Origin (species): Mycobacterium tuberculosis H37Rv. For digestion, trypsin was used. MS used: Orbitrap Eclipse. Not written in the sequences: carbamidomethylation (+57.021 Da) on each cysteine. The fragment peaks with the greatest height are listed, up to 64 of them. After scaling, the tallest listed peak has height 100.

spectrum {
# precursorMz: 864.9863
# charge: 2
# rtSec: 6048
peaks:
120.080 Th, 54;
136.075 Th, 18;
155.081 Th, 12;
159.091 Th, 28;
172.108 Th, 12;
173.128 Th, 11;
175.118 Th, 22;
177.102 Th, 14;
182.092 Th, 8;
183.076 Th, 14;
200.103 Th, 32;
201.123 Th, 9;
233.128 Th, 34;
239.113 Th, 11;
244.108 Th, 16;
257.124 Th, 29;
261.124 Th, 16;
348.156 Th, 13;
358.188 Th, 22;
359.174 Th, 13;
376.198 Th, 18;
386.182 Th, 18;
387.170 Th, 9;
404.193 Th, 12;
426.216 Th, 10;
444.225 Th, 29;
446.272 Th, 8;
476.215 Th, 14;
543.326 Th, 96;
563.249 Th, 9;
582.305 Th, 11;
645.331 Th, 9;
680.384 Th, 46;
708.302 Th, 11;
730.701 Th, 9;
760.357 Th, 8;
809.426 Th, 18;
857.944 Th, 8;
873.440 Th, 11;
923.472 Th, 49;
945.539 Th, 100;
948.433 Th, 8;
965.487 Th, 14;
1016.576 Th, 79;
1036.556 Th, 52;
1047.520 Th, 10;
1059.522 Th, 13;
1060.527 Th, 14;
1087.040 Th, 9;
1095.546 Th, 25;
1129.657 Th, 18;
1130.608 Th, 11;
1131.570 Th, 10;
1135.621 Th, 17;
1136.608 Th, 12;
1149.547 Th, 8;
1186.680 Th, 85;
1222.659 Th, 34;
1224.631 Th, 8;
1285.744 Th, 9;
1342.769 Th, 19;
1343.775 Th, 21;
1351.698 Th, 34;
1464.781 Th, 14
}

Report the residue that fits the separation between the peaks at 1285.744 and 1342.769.
A difference of 57.025 is observed; it matches glycine (G), residue mass 57.021.

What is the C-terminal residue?
Arginine, R.

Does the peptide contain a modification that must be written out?
Modifications to report: none.

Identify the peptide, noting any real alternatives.
TVWGVGIAPSITTASLR, probability 99%

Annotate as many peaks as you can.
immonium W at 159.091, a2 at 173.128, y1 at 175.118, b2 at 201.123, b4-H2O at 426.216, b4 at 444.225, y4 at 446.272, b6-H2O at 582.305, y9 at 945.539, y10 at 1016.576, y11 at 1129.657, y12 at 1186.680, y13 at 1285.744, y14 at 1342.769, y14+i at 1343.775
Probable co-eluting peptide: QAGFPYSQSYIESVLNEHPATVR (3+), giving b2 at 200.103, b3 at 257.124, b4 at 404.193, y5 at 543.326, y6 at 680.384, y7 at 809.426, y8 at 923.472, y9 at 1036.556, y10 at 1135.621, y11 at 1222.659, y12 at 1351.698, y13 at 1464.781